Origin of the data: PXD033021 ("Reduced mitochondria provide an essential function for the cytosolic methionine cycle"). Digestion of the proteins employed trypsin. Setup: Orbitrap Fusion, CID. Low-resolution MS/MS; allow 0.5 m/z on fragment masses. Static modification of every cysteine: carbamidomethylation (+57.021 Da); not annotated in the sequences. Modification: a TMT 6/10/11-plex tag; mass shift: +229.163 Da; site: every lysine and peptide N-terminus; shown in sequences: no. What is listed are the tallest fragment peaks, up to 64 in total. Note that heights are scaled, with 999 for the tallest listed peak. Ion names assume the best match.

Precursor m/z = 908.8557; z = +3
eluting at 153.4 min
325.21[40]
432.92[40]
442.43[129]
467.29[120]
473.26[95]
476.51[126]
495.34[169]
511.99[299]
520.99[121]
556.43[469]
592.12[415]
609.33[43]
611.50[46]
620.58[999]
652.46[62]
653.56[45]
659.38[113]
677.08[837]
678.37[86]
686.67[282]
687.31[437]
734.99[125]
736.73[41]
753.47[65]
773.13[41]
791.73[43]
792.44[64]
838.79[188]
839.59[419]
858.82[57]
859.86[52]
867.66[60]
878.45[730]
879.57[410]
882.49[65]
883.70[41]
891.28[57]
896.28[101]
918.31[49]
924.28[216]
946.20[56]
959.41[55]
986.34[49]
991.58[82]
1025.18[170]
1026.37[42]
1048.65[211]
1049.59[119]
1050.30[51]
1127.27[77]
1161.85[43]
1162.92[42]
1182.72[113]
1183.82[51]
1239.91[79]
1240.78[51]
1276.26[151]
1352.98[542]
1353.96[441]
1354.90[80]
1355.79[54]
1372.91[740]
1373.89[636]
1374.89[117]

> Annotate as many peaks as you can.
y5+ 609.33
y9+ 991.58
y10+ +G 1048.65
y11+ +I 1161.85
y13+ +PN 1372.91
y13++ 687.31
b2+ +VI 442.43
b4+ +PL 652.46
b5+ +T 753.47
b6+ +E 882.49
b8++ +SA 520.99
b9++ +A 556.43
b10+ +A 1182.72
b10++ 592.12
b11+ +G 1239.91
b11++ 620.58
b12+ +I 1352.98
b12++ 677.08
b16++ 867.66
b17++ +I 924.28
b16-H2O++ 858.82
y8+ or y18++ 878.45
y10+ iso1 1049.59
b10+ iso1 1183.82
b11+ iso1 1240.78
b12+ iso1 1353.96
y13+ iso1 1373.89

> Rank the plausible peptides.
1. VIPLTESAAAGIPNIGIPTATYAVR [0.99]

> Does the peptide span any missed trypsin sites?
No, none.